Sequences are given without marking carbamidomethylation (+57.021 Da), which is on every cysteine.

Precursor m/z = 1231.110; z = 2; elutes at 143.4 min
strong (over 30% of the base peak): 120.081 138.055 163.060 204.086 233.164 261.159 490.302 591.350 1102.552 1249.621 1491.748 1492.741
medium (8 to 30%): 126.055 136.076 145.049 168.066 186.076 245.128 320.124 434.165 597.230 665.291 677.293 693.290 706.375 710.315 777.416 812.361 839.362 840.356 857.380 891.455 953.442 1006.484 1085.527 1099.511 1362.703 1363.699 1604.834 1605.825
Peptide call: FLFGDNYIEIFPNNADTPFVK
Match confidence: 0.99
PTMs: none; Chemical formula: C118H165N25O33; Calculated mass: 2460.2002 Da; Backbone bonds with an ion: 11 of 20; Precursor neutral mass: 2460.205 Da
Ion assignments: 1102.55 [y10], 490.30 [y4], 1249.62 [y11], 591.35 [y5], 120.08 [imm F], 1492.74 [y13 M+1], 1491.75 [y13], 261.16 [b2], 233.16 [a2], 1605.83 [y14 M+1], 1363.70 [y12 M+1], 891.46 [y8], 840.36 [b7-NH3], 1362.70 [y12], 857.38 [b7], 677.29 [b6-NH3], 1604.83 [y14], 434.17 [internal FGDN], 1085.53 [y10-NH3], 777.42 [y7], 136.08 [imm Y], 320.12 [internal FGD], 1099.51 [b9], 245.13 [internal FP], 953.44 [b8-NH3], 706.38 [y6]

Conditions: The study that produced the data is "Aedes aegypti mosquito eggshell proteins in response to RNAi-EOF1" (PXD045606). Sample: Aedes aegypti aegypti. Aedes aegypti females were injected with dsRNA against eggshell organizing factor 1 (EOF1) or a firefly luciferase control, then blood fed. Eggshells from mature follicles were isolated and their proteins compared by proteomics to find proteins changed by EOF1 knockdown. Conditions of this sample: material: eggshell from mature ovarian follicles; extract: 6 M guanidine hydrochloride extraction, gel band; time: 4 days after blood meal. Proteolytic enzyme: trypsin. Measured on Q Exactive Plus.